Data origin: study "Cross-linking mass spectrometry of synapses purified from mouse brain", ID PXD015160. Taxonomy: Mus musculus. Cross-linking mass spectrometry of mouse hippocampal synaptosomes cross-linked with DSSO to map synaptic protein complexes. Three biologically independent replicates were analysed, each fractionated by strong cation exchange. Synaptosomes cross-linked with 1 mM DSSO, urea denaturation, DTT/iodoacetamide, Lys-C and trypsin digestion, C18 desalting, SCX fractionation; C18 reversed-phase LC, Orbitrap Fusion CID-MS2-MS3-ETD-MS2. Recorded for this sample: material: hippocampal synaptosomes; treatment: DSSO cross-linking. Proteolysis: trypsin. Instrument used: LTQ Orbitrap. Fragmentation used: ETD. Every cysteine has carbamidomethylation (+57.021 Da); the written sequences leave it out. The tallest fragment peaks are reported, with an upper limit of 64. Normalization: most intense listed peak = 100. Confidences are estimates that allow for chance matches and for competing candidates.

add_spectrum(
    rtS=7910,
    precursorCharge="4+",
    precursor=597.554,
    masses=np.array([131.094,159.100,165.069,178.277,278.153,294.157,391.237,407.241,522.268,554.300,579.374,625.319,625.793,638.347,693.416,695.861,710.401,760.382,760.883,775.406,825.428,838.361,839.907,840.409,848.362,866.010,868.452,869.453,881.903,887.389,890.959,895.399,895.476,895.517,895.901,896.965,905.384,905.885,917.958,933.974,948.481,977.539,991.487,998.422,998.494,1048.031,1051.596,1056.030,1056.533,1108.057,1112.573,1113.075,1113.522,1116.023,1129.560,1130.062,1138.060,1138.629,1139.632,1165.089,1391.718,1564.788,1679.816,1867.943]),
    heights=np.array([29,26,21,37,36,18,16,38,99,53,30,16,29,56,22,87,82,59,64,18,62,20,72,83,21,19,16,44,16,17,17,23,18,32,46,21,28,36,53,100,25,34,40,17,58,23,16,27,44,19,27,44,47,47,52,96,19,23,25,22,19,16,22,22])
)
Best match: M[Oxidation]IIYRDLISHDELFSDIYK (confidence 99%)
PTMs: oxidation on M1 | Elemental formula: C109H167N25O33S | Monoisotopic mass: 2386.1879 Da | Share of listed intensity explained: 71% | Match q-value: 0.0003 | Taxon: Mus musculus
Ion assignments: 933.974 -> c15(2+), 522.268 -> z4, 1130.062 -> c18(2+) iso1, 695.861 -> c11(2+), 840.409 -> z14(2+) iso1, 710.401 -> c5, 839.907 -> z14(2+), 760.883 -> c12(2+) iso1, 825.428 -> c6, 760.382 -> c12(2+), 998.494 -> z8, 638.347 -> c10(2+), 554.300 -> c4, 917.958 -> z15(2+), 1129.560 -> c18(2+), 1113.522 -> z9, 1056.533 -> z17(2+) iso1, 869.453 -> z7, 1113.075 -> z18(2+) iso1, 991.487 -> c16(2+), 407.241 -> z3, 278.153 -> c2, 625.793 -> z10(2+), 131.094 -> z1, 1112.573 -> z18(2+), 1056.030 -> z17(2+), 1139.632 -> c9 iso1, 1138.629 -> c9, 1048.031 -> c17(2+), 1679.816 -> z14+H, 165.069 -> c1, 294.157 -> z2, 1564.788 -> z13+H, 625.319 -> y5, 1051.596 -> c8, 391.237 -> c3